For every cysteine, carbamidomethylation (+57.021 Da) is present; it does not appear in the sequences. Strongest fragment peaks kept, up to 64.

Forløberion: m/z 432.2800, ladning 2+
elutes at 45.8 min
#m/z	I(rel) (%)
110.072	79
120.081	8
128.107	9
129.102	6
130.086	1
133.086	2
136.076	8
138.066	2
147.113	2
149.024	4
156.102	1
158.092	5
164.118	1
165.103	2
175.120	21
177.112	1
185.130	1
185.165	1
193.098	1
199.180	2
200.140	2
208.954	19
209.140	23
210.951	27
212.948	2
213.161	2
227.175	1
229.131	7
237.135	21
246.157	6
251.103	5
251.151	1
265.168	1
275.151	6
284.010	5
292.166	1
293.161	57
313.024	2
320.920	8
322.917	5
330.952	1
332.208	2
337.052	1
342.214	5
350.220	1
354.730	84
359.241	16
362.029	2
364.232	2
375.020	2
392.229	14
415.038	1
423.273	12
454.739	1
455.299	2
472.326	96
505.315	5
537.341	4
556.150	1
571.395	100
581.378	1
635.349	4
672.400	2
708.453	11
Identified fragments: y1 175.120, y2 246.157, y3 359.241, y4 472.326, y5 571.395, y6 708.453, y6²⁺ 354.730, b1 156.102, b2 293.161, b3 392.229, b4 505.315, y1-NH3 158.092, y2-NH3 229.131, y3-NH3 342.214, y4-NH3 455.299, b2-H2O 275.151, a1 128.107, a2 265.168, a3 364.232, p-H2O²⁺ 423.273, int. LA 185.130, int. VI-CO 185.165, int. IL-CO 199.180, int. HV-CO 209.140, int. VI 213.161, int. IL 227.175, int. HV 237.135, int. HVI 350.220, H immonium 110.072
Top hit: (ac)-IHVILAR (90%)
Monoisotopic mass: 862.5389 Da | Bond coverage: 6 of 6 | Protein: Phosphatidylcholine transfer protein (PCTP, Q9UKL6) | Neutral mass: 862.545 Da | Order not shown by the fragments: none

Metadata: Source species: Homo sapiens. Proteolysis: trypsin. Precursor fragmentation: HCD.